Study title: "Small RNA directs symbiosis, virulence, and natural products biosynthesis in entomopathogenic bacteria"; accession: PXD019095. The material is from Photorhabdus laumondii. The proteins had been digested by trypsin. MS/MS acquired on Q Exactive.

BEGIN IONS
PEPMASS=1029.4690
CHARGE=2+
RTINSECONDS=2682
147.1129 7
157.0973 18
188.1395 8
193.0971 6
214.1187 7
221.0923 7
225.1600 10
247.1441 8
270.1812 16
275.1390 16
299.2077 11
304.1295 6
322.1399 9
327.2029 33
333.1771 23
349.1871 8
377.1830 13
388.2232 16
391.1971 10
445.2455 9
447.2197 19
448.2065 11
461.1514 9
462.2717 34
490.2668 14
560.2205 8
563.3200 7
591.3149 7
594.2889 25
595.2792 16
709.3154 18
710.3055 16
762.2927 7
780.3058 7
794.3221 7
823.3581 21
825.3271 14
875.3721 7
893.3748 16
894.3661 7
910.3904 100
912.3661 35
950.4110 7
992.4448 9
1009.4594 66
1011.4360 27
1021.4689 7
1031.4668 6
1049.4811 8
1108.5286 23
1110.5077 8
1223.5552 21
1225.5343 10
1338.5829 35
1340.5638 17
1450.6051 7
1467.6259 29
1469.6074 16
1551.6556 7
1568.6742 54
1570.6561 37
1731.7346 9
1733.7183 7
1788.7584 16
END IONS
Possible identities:
* GVLGYTEDDVVSNDFNGEK, 99%
PTMs: none
Elemental formula: C88H132N22O35
Explained intensity: 63%
Cleavages seen: 16 of 18
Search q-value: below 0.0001
Source protein: Glyceraldehyde-3-phosphate dehydrogenase (gapA, A0A6L9JG18)
Position in protein: 270-288
Measured neutral mass: 2056.923 Da
Order not shown by the fragments: G1-V2, G17-E18
Annotated peaks: 147.1129 is y1, 333.1771 is y3, 447.2197 is y4, 594.2889 is y5, 709.3154 is y6, 823.3581 is y7, 910.3904 is y8, 1009.4594 is y9, 1108.5286 is y10, 1223.5552 is y11, 1338.5829 is y12, 1467.6259 is y13, 1568.6742 is y14, 1731.7346 is y15, 1788.7584 is y16, 157.0973 is b2, 270.1812 is b3, 327.2029 is b4, 490.2668 is b5, 591.3149 is b6, 950.4110 is b9, 1049.4811 is b10, 1450.6051 is y13-NH3, 1551.6556 is y14-NH3, 1031.4668 is b10-H2O, 299.2077 is a4, 462.2717 is a5, 563.3200 is a6, 193.0971 is internal-GY-CO, 221.0923 is internal-GY, 304.1295 is internal-GYT-H2O, 322.1399 is internal-GYT, 461.1514 is internal-TEDD